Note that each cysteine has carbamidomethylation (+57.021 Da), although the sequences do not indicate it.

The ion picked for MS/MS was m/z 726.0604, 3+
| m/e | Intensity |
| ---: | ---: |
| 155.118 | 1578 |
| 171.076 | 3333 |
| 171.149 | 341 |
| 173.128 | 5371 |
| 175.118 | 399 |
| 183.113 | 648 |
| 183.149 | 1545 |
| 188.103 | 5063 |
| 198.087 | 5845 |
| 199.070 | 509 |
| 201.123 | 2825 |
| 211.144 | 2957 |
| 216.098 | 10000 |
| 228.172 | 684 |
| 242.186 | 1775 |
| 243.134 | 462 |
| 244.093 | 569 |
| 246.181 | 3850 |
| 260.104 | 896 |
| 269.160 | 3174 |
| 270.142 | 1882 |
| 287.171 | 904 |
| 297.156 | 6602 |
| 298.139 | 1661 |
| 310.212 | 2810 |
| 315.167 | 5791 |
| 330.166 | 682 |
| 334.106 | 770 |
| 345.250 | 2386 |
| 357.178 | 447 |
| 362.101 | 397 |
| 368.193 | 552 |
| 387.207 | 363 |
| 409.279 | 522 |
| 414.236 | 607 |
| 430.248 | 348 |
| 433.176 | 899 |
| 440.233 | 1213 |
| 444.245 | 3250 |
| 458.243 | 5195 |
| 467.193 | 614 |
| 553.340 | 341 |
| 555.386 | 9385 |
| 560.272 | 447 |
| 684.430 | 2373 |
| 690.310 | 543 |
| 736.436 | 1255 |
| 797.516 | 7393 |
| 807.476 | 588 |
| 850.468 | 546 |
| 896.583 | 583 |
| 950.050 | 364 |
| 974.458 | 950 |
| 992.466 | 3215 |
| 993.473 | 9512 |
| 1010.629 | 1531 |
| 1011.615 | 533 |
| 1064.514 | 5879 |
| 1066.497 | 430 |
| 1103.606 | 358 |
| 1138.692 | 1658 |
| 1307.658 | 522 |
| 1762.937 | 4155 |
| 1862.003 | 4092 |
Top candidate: NTVVADM(ox)YKQNVLEPLVVK
Match probability: 99%
Other possibilities: none found
Modifications: oxidation on M7; Molecular formula: C97H162N24O30S; Error: -0.7 ppm; Backbone bonds with an ion: 11 of 18; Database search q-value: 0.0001; Protein match: Archaeal thermosome (ths5, A0A060HJE7); Residues: 488-506; Protein's organism: Nitrososphaera viennensis; Precursor neutral mass: 2175.159 Da; Order not shown by the fragments: N1-T2, A5-K9, P15-L16, V18-K19
Marked peaks: 216.098 b2, 555.386 y5, 797.516 y7, 297.156 b3-H2O, 198.087 b2-H2O, 315.167 b3, 173.128 y3++, 188.103 a2, 1762.937 y15, 1862.003 y16, 246.181 y2, 211.144 int. PL, 201.123 int. TV, 310.212 int. PLV, 345.250 y3, 684.430 y6, 298.139 b3-NH3, 1138.692 y10, 183.149 int. PL-CO, 1010.629 y9, 287.171 a3, 433.176 int. VADM(ox), 334.106 int. ADM(ox), 228.172 y2-H2O, 183.113 int. TV-H2O, 414.236 b4, 896.583 y8, 409.279 int. PLVV, 199.070 b2-NH3, 243.134 int. LE

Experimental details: This sample is of Nitrososphaera viennensis EN76 origin. Recorded for this sample: strain: EN76; material: cells; treatment: copper limitation (TETA chelator); time: 13 days; extract: TRIzol protein extract. The enzyme used for digestion was trypsin. Source instrument: Q Exactive Plus. Fragments with a clear isotope pattern were recalculated as singly charged ions.